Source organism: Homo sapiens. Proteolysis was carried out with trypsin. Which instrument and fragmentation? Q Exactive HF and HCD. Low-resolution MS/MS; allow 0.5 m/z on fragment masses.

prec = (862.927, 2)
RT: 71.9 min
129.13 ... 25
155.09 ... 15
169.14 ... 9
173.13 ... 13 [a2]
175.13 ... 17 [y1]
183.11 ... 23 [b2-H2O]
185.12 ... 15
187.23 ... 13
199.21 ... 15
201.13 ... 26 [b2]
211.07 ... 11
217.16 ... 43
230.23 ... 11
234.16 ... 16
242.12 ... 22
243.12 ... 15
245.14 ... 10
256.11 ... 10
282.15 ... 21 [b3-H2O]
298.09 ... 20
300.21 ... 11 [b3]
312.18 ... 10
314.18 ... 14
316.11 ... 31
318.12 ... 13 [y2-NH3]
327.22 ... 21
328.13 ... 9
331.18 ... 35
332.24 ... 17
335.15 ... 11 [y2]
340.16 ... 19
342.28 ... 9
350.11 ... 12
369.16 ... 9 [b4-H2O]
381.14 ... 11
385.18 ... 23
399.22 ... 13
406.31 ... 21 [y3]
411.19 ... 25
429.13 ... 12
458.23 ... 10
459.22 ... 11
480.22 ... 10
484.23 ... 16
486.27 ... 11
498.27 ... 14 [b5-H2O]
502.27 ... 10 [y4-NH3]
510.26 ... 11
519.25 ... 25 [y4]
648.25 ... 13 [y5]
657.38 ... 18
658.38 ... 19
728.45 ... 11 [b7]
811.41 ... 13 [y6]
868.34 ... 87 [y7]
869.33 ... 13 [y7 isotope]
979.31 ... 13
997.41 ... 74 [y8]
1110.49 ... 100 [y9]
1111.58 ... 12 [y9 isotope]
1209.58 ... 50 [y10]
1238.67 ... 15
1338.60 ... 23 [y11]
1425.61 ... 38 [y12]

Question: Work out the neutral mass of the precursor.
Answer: 1723.839 Da, obtained as 2 × (m/z − 1.00728).

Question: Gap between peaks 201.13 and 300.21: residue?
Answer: That is a gap of 99.08, so it matches valine (V) (residue mass 99.07).

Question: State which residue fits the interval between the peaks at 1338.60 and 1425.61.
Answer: The difference is 87.01, which corresponds to serine (S), residue mass 87.03.

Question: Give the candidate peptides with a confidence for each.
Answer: LSVSEVIEGYEIAC(+57.02)R
Est. probability: 99%

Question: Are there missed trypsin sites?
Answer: The peptide contains none.

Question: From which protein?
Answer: T-complex protein 1 subunit theta (CCT8, P50990), residues 123 to 137.

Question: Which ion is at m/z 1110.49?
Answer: m/z: 1110.49 | Ion: y9 | Description: the last 9 residues (IEGYEIACR), charge 1+